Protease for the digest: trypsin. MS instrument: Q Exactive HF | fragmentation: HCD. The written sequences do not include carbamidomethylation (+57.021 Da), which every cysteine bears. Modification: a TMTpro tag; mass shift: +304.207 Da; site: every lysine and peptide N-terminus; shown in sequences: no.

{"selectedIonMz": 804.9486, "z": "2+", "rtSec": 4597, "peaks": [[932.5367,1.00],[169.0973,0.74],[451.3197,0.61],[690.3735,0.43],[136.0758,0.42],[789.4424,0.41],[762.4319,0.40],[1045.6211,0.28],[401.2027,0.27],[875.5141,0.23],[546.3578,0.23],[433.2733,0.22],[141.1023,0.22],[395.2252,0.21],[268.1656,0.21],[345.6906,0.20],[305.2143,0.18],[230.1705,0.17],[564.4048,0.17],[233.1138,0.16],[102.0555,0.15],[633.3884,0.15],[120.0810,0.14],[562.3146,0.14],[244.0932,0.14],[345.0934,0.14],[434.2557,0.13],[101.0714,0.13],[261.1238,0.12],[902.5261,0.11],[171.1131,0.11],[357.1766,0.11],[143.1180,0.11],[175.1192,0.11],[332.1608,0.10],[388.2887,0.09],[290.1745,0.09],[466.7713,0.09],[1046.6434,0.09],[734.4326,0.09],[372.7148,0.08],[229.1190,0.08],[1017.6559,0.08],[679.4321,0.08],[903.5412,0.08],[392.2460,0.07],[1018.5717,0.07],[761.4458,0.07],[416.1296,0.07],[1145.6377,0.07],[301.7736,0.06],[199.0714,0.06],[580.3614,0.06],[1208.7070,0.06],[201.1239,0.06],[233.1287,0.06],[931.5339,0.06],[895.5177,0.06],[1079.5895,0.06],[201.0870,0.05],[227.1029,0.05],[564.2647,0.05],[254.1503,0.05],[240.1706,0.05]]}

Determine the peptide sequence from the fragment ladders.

The precursor, m/z 804.9486 with charge state 2+, has neutral mass 1607.883 Da.

From the C-terminus, the y series, with water plus one proton (19.018) as its origin:
y2 233.1138: +214.0960 = a gap (could be D + V, in either order)
y4 401.2027: +168.0889 = a gap (could be A + P, in either order)
y5 564.2647: +163.0620 = Y
MH+ exceeds the last y ion by 1044.63, corresponding to a gap, left open

b series, N-terminal end first, starting from the mass of a proton (1.007):
b1 433.2733: +432.2660 = Q with the terminal +304.21
b2 546.3578: +113.0845 = L/I
b3 633.3884: +87.0306 = S
b4 762.4319: +129.0435 = E
b5 875.5141: +113.0822 = L/I
b6 932.5367: +57.0226 = G
b7 1045.6211: +113.0844 = L/I

From these steps alone: QLSELGLY<168.0889><214.0960>. Any L could be I.

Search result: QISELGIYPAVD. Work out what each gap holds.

168.0889 = PA (calculated 168.090)
214.0960 = VD (calculated 214.095)
Peptide mass: 1607.873 Da (calculated).

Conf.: 0.99
Peaks accounted for:
233.1138: y2
401.2027: y4
564.2647: y5
433.2733: b1
546.3578: b2
633.3884: b3
762.4319: b4
875.5141: b5
932.5367: b6
1045.6211: b7
734.4326: a4
268.1656: internal PAV
332.1608: internal YPA
101.0714: immonium Q
102.0555: immonium E
136.0758: immonium Y
305.2143: intact tag